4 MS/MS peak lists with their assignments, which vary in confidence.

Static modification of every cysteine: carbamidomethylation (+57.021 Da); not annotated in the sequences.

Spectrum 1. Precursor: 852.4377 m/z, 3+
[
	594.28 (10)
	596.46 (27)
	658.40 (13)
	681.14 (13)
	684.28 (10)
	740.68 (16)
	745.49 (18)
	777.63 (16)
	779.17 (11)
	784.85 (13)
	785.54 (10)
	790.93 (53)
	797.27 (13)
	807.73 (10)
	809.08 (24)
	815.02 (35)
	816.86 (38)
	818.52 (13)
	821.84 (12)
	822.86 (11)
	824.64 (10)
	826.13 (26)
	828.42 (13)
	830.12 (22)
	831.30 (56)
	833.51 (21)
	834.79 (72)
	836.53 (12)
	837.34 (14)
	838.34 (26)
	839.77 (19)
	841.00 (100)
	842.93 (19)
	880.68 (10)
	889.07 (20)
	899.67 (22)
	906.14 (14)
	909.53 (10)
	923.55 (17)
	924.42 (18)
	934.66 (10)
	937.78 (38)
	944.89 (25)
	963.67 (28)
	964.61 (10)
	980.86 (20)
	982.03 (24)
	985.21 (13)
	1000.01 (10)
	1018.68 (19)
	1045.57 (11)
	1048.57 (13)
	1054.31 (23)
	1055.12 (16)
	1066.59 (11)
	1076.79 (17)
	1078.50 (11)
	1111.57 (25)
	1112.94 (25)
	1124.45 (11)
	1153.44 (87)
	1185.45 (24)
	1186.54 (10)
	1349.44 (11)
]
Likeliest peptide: LHGSGDLEAWEKGVLFASGQNLAR 90%
Modifications: none
Molecular formula: C113H175N33O35
Error: -0.6 ppm
Cleavages seen: 10 of 23
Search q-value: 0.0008
From protein: Cytosol aminopeptidase (Lap3, Q9CPY7)
Residues: 177-200
Taxon: Mus musculus
Measured neutral mass: 2554.291 Da
Peaks accounted for:
1153.44: y22²⁺
816.86: y8
815.02: y23³⁺
963.67: y9
745.49: y7 or y14²⁺
1076.79: y10
740.68: b14²⁺
906.14: b17²⁺
658.40: y6
797.27: b15²⁺
1048.57: b10-H2O
681.14: y13²⁺
1066.59: b10
880.68: b9
964.61: y9+i

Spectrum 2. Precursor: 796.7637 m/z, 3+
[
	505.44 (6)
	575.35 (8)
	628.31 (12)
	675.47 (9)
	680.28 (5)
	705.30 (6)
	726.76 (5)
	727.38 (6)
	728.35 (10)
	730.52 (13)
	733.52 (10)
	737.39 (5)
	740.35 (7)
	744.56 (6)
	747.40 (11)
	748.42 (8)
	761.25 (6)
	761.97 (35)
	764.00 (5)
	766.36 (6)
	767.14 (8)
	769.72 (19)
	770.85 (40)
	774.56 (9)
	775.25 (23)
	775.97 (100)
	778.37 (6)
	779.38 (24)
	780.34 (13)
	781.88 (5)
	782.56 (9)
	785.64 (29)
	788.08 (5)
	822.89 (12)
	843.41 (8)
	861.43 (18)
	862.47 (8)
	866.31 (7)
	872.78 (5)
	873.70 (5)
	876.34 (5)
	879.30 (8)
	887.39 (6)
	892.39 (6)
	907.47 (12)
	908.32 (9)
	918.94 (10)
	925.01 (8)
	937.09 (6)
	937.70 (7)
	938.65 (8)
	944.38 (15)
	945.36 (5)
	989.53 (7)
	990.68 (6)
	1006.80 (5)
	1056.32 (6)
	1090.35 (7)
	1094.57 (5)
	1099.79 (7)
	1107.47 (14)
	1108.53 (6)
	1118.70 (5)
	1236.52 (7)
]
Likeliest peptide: (-17.03)-QVASM(+15.99)TKPTTIIEKNGDTITIK 90%
Modifications: cyclisation to pyroglutamate on the N-terminus and oxidation on M5
Molecular formula: C103H178N26O36S
Error: +3.1 ppm
Cleavages seen: 7 of 21
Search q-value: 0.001
From protein: Fatty acid-binding protein, heart (Fabp3, P11404)
Residues: 32-53
Taxon: Mus musculus
Measured neutral mass: 2387.269 Da
Peaks accounted for:
861.43: y8
822.89: y15²⁺
907.47: b17²⁺
747.40: y7
728.35: b7-NH3
862.47: y8+i
575.35: y5
843.41: y8-H2O
989.53: y9
727.38: b7-H2O
937.09: y17²⁺
1118.70: y10

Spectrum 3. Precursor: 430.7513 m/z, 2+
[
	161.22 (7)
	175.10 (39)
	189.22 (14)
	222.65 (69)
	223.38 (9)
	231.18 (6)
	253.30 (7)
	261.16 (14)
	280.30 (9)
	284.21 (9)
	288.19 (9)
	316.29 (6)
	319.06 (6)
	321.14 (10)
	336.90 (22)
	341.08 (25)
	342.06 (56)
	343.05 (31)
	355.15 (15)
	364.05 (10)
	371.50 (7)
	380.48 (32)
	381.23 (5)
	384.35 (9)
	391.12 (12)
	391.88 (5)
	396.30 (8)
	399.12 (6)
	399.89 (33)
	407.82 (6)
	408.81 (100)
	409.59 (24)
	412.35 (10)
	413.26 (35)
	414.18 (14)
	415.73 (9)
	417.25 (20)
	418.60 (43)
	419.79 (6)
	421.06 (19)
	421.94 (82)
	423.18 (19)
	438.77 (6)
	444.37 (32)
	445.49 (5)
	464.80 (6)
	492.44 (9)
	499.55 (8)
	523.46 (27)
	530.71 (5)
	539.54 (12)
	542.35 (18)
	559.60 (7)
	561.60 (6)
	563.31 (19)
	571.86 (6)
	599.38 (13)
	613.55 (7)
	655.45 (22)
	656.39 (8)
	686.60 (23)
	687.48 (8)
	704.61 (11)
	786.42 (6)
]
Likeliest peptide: TSLDLRR 95%
Modifications: none
Molecular formula: C35H65N13O12
Error: +0.6 ppm
Cleavages seen: 5 of 6
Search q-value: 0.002
Measured neutral mass: 859.488 Da
Peaks accounted for:
421.94: precursor-H2O²⁺
175.10: y1
444.37: y3
380.48: y6²⁺
686.60: b6
336.90: y5²⁺
655.45: y5-NH3
417.25: b4
542.35: y4-NH3
189.22: b2
284.21: b3-H2O
280.30: y4²⁺
687.48: b6+i
656.39: y5-NH3+i
161.22: a2
399.12: b4-H2O
445.49: y3+i

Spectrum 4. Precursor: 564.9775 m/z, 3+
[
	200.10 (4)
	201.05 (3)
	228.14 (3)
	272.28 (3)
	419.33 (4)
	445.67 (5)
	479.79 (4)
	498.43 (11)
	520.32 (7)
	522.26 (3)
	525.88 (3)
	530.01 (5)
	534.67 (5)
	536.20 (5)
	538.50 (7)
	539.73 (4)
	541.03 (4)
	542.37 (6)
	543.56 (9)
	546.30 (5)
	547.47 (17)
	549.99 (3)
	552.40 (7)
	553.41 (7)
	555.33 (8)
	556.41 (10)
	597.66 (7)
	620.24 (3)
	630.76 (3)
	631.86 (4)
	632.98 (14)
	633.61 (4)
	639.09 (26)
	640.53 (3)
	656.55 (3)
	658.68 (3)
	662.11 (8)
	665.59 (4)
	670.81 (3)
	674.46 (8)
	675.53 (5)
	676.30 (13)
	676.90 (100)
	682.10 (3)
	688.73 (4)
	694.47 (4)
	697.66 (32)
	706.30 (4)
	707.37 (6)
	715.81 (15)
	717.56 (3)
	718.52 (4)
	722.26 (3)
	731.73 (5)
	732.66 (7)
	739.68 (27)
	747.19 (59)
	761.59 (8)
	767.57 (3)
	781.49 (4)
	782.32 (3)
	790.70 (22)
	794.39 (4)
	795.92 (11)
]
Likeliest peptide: IMVSRSEVDM(+15.99)LKIR 45%; alternatively another sequence or form 55%
Measured neutral mass: 1691.911 Da
Peaks accounted for:
790.70: y13²⁺
676.30: y5
674.46: b6

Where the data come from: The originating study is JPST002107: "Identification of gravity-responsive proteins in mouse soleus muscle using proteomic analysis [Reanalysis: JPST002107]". Sample species: Mus musculus. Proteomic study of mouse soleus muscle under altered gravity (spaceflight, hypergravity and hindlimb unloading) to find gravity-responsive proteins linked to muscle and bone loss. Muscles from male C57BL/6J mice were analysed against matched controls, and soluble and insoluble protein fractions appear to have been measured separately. The peptides result from digestion with trypsin. The instrument was LTQ Orbitrap Elite, and the fragmentation method was CID. Fragment masses are of low resolution, good to about 0.5 m/z.